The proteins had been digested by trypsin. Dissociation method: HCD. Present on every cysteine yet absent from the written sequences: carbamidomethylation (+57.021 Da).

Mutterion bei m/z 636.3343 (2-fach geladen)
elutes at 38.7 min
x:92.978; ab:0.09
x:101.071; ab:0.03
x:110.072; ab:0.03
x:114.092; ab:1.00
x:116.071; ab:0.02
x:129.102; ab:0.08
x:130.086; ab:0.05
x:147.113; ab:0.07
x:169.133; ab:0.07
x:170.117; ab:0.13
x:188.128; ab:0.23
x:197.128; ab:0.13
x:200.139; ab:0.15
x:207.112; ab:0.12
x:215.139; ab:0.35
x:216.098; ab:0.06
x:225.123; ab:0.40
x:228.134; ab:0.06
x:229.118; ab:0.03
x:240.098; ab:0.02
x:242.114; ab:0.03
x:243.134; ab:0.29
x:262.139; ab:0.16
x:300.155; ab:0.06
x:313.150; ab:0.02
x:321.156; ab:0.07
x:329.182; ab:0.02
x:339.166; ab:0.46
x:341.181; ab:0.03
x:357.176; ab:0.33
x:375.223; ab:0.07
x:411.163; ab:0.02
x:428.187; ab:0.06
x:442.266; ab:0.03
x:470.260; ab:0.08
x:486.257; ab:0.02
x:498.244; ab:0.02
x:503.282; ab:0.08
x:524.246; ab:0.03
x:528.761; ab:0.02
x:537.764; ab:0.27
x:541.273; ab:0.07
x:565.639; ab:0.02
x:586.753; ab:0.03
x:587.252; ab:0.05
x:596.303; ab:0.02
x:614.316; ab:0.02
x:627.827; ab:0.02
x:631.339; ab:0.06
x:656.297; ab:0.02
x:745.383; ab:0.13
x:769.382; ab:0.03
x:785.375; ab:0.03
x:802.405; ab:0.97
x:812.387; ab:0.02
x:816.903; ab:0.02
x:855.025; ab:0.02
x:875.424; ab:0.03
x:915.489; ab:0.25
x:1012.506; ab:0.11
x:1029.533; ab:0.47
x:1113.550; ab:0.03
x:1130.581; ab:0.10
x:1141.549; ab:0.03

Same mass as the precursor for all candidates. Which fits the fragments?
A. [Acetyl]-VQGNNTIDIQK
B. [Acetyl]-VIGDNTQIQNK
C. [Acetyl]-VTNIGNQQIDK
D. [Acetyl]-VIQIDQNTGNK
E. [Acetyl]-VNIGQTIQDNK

C, that is, [Acetyl]-VTNIGNQQIDK.

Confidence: 0.99
Annotation:
147.113	y1
262.139	y2
375.223	y3
503.282	y4
631.339	y5
745.383	y6
802.405	y7
915.489	y8
1029.533	y9
1130.581	y10
243.134	b2
357.176	b3
470.260	b4
769.382	b7
129.102	y1-H2O
130.086	y1-NH3
486.257	y4-NH3
614.316	y5-NH3
785.375	y7-NH3
1012.506	y9-NH3
1113.550	y10-NH3
225.123	b2-H2O
339.166	b3-H2O
114.092	a1
215.139	a2
329.182	a3
442.266	a4
200.139	internal NI-CO
216.098	internal TN
228.134	internal NI
229.118	internal ID
428.187	internal GNQQ
101.071	imm. Q